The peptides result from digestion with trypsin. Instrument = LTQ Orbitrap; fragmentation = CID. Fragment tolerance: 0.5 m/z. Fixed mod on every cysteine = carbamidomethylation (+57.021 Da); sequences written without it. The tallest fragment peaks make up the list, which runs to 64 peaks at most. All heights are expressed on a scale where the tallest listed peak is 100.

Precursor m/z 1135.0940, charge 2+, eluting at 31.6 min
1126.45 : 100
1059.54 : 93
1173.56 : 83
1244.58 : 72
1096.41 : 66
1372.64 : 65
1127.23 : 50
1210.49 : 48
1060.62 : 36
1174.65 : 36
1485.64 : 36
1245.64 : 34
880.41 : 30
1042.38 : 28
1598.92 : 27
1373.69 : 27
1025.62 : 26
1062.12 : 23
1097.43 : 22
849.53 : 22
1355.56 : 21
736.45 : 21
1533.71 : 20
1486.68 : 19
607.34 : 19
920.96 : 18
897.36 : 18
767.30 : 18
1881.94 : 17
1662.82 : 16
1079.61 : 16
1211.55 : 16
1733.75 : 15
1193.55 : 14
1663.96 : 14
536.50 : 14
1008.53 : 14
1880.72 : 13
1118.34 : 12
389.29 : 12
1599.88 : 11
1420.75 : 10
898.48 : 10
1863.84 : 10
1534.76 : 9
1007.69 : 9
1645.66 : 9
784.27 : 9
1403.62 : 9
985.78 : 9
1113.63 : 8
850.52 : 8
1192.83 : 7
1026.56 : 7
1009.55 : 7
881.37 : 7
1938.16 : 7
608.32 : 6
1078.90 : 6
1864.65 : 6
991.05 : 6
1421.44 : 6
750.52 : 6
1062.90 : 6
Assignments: 389.29 -> y4 | 536.50 -> y5 | 607.34 -> y6 | 608.32 -> y6 M+1 | 736.45 -> y7 | 767.30 -> b7-NH3 | 784.27 -> b7 | 849.53 -> y8 | 850.52 -> y8 M+1 | 880.41 -> b8-NH3 | 881.37 -> b8-NH3 M+1 | 897.36 -> b8 | 898.48 -> b8 M+1 | 920.96 -> y17^2 | 985.78 -> y18^2 | 1008.53 -> b9-NH3 | 1009.55 -> b9-NH3 M+1 | 1025.62 -> b9 | 1026.56 -> b9 M+1 | 1042.38 -> y19^2 or y10-NH3 | 1059.54 -> y10 | 1060.62 -> y10 M+1 | 1079.61 -> b10-NH3 | 1096.41 -> b10 | 1097.43 -> b10 M+1 | 1126.45 -> precursor-H2O^2 | 1173.56 -> y11 | 1174.65 -> y11 M+1 | 1193.55 -> b11-NH3 | 1210.49 -> b11 | 1211.55 -> b11 M+1 | 1244.58 -> y12 | 1245.64 -> y12 M+1 | 1355.56 -> y13-NH3 | 1372.64 -> y13 | 1373.69 -> y13 M+1 | 1403.62 -> b13-NH3 | 1420.75 -> b13 | 1485.64 -> y14 | 1486.68 -> y14 M+1 | 1533.71 -> b14 | 1534.76 -> b14 M+1 | 1598.92 -> y15 | 1599.88 -> y15 M+1 | 1645.66 -> b15-NH3 | 1662.82 -> b15 | 1663.96 -> b15 M+1 | 1733.75 -> b16 | 1863.84 -> b17-NH3 | 1864.65 -> b17-NH3 M+1 | 1880.72 -> b17 | 1938.16 -> b18
Rank 1: GELENQLLQANPILEAFGNAK (confident, 99%)
PTMs: none; Error: -0.7 ppm; Matched intensity: 89%; Neutral mass: 2268.173 Da; Termini: one end was not made by the enzyme; Residues the ladder does not order: G1-L3, N5-Q6, P12-I13, N19-K21